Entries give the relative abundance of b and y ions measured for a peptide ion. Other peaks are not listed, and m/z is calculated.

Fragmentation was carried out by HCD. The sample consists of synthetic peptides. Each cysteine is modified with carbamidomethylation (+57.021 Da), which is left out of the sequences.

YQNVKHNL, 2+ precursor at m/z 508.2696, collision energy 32
1) 132.10 (int. 0.070) "y1"
2) 246.14 (int. 0.230) "y2"
3) 292.13 (int. 0.870) "b2"
4) 362.71 (int. 0.060) "y6^2+"
5) 383.20 (int. 0.940) "y3"
6) 385.70 (int. 0.070) "b6^2+"
7) 406.17 (int. 0.300) "b3"
8) 426.74 (int. 0.200) "y7^2+"
9) 442.72 (int. 0.210) "b7^2+"
10) 505.24 (int. 0.060) "b4"
11) 511.30 (int. 0.450) "y4"
12) 610.37 (int. 0.230) "y5"
13) 724.41 (int. 1.000) "y6"
14) 852.47 (int. 0.140) "y7"

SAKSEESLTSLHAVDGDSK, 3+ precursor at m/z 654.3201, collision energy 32
1) 147.11 (int. 0.160) "y1"
2) 159.08 (int. 0.100) "b2"
3) 234.14 (int. 1.000) "y2"
4) 287.17 (int. 0.090) "b3"
5) 349.17 (int. 0.020) "y3"
6) 374.20 (int. 0.120) "b4"
7) 406.19 (int. 0.240) "y4"
8) 414.70 (int. 0.290) "y8^2+"
9) 467.23 (int. 0.030) "b9^2+"
10) 471.24 (int. 0.040) "y9^2+"
11) 503.25 (int. 0.070) "b5"
12) 514.75 (int. 0.050) "y10^2+"
13) 521.22 (int. 0.170) "y5"
14) 565.28 (int. 0.090) "y11^2+"
15) 620.29 (int. 0.230) "y6"
16) 621.82 (int. 0.090) "y12^2+"
17) 632.29 (int. 0.070) "b6"
18) 635.82 (int. 0.110) "b12^2+"
19) 665.34 (int. 0.130) "y13^2+"
20) 671.34 (int. 0.110) "b13^2+"
21) 691.33 (int. 0.510) "y7"
22) 719.32 (int. 0.090) "b7"
23) 720.87 (int. 0.080) "b14^2+"
24) 729.86 (int. 0.130) "y14^2+"
25) 778.38 (int. 0.070) "b15^2+"
26) 794.38 (int. 0.130) "y15^2+"
27) 828.38 (int. 0.400) "y8"
28) 832.40 (int. 0.080) "b8"
29) 837.89 (int. 0.480) "y16^2+"
30) 864.41 (int. 0.230) "b17^2+"
31) 901.94 (int. 0.110) "y17^2+"
32) 907.92 (int. 0.020) "b18^2+"
33) 933.45 (int. 0.040) "b9"
34) 941.47 (int. 0.100) "y9"
35) 1020.48 (int. 0.060) "b10"
36) 1028.50 (int. 0.170) "y10"
37) 1129.55 (int. 0.190) "y11"
38) 1133.57 (int. 0.080) "b11"
39) 1242.63 (int. 0.030) "y12"
40) 1329.66 (int. 0.040) "y13"

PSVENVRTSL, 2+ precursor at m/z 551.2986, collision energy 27
1) 132.10 (int. 0.030) "y1"
2) 185.09 (int. 0.510) "b2"
3) 219.13 (int. 0.040) "y2"
4) 284.16 (int. 0.150) "b3"
5) 320.18 (int. 0.030) "y3"
6) 391.71 (int. 0.050) "b7^2+"
7) 413.20 (int. 0.160) "b4"
8) 442.24 (int. 0.060) "b8^2+"
9) 459.26 (int. 0.050) "y8^2+"
10) 476.28 (int. 0.200) "y4"
11) 485.75 (int. 0.190) "b9^2+"
12) 502.77 (int. 0.020) "y9^2+"
13) 527.25 (int. 0.040) "b5"
14) 575.35 (int. 0.150) "y5"
15) 626.31 (int. 0.050) "b6"
16) 689.39 (int. 0.410) "y6"
17) 782.42 (int. 0.040) "b7"
18) 818.44 (int. 0.750) "y7"
19) 883.46 (int. 0.030) "b8"
20) 917.51 (int. 0.810) "y8"
21) 970.50 (int. 0.020) "b9"
22) 1004.54 (int. 1.000) "y9"

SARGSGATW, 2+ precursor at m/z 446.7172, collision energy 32
1) 159.08 (int. 0.030) "b2"
2) 205.10 (int. 0.970) "y1"
3) 294.15 (int. 0.010) "b7^2+"
4) 306.14 (int. 0.350) "y2"
5) 315.18 (int. 0.120) "b3"
6) 344.67 (int. 0.040) "b8^2+"
7) 459.23 (int. 0.050) "b5"
8) 516.25 (int. 0.280) "b6"
9) 587.29 (int. 0.990) "b7"
10) 688.34 (int. 1.000) "b8"
11) 734.36 (int. 0.020) "y7"

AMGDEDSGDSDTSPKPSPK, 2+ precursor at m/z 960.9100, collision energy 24
1) 203.08 (int. 0.060) "b2"
2) 244.17 (int. 0.220) "y2"
3) 375.13 (int. 0.080) "b4"
4) 428.25 (int. 0.420) "y4"
5) 504.18 (int. 0.070) "b5"
6) 619.20 (int. 0.350) "b6"
7) 651.81 (int. 0.060) "y13^2+"
8) 653.40 (int. 0.360) "y6"
9) 706.23 (int. 0.090) "b7"
10) 740.43 (int. 0.180) "y7"
11) 773.85 (int. 0.480) "y15^2+"
12) 831.36 (int. 0.160) "y16^2+"
13) 841.48 (int. 0.400) "y8"
14) 859.87 (int. 1.000) "y17^2+"
15) 878.28 (int. 0.340) "b9"
16) 925.39 (int. 0.240) "y18^2+"
17) 956.50 (int. 0.110) "y9"
18) 1043.54 (int. 0.420) "y10"
19) 1080.34 (int. 0.210) "b11"
20) 1158.56 (int. 0.180) "y11"
21) 1215.59 (int. 0.250) "y12"
22) 1268.42 (int. 0.130) "b13"
23) 1302.62 (int. 0.470) "y13"
24) 1417.64 (int. 0.230) "y14"
25) 1493.57 (int. 0.220) "b15"
26) 1546.69 (int. 0.090) "y15"
27) 1661.71 (int. 0.060) "y16"
28) 1677.65 (int. 0.120) "b17"

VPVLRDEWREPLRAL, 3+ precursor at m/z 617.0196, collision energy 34
1) 132.10 (int. 0.150) "y1"
2) 197.13 (int. 0.180) "b2"
3) 203.14 (int. 0.060) "y2"
4) 285.19 (int. 0.040) "y5^2+"
5) 296.20 (int. 0.020) "b3"
6) 340.71 (int. 0.020) "b6^2+"
7) 359.24 (int. 0.020) "y3"
8) 427.76 (int. 0.020) "y7^2+"
9) 472.32 (int. 0.010) "y4"
10) 520.80 (int. 1.000) "y8^2+"
11) 565.38 (int. 0.030) "b5"
12) 569.38 (int. 0.280) "y5"
13) 576.32 (int. 0.190) "b9^2+"
14) 585.32 (int. 0.510) "y9^2+"
15) 640.84 (int. 0.060) "b10^2+"
16) 642.84 (int. 0.090) "y10^2+"
17) 680.41 (int. 0.400) "b6"
18) 698.42 (int. 0.130) "y6"
19) 745.91 (int. 0.040) "b12^2+"
20) 777.43 (int. 0.020) "y12^2+"
21) 809.45 (int. 0.310) "b7"
22) 826.97 (int. 0.030) "y13^2+"
23) 859.48 (int. 0.020) "b14^2+"
24) 875.49 (int. 0.110) "y14^2+"